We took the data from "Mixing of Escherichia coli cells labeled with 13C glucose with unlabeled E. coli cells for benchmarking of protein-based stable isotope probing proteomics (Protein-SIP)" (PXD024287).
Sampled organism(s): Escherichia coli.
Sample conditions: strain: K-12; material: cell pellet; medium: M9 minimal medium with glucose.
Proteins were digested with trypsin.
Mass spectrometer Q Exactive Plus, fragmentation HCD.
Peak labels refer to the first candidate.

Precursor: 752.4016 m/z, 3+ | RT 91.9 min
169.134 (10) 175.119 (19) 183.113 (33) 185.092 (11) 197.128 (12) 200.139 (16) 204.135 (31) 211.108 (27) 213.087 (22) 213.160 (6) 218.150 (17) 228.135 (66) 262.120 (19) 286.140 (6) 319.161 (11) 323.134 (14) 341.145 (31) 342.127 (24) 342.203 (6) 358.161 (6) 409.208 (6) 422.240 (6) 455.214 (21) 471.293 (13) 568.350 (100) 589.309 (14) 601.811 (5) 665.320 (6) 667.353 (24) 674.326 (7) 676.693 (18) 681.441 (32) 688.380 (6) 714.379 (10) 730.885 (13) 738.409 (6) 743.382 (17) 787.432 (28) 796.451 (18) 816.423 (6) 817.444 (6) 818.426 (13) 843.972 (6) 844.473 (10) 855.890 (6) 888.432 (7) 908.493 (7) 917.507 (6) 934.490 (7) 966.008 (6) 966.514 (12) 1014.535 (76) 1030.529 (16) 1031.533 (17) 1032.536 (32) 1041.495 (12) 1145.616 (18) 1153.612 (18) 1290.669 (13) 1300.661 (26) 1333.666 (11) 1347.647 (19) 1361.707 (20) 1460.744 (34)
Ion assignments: 185.09 internal-PD-28, 200.14 a2, 211.11 b2-17, 213.09 internal-PD, 213.16 internal-LV, 218.15 y2, 228.14 b2, 342.13 internal-PDE, 342.20 internal-LDL, 358.16 internal-DEI, 422.24 internal-PPGVA, 455.21 internal-PDEI, 471.29 y5, 568.35 y6, 665.32 b6-17, 676.69 y19^3, 730.89 y14^2, 787.43 y15^2, 796.45 y8, 843.97 y16^2, 844.47 y16^2 iso1, 908.49 y17^2, 966.01 y18^2, 966.51 y18^2 iso1, 1014.54 y19^2, 1153.61 y11, 1290.67 y12, 1361.71 y13
First choice: INPDEILVAHDELDLPPGVAK
Confidence in the match: firm, 99%
Modifications: none
Formula: C101H163N25O33
Matched intensity: 52%
Bond coverage: 13 of 20
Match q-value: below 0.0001
Protein's organism: Escherichia coli
Order taken from the database: I1-N2, D11-L13, D14-L15, P17-V19, A20-K21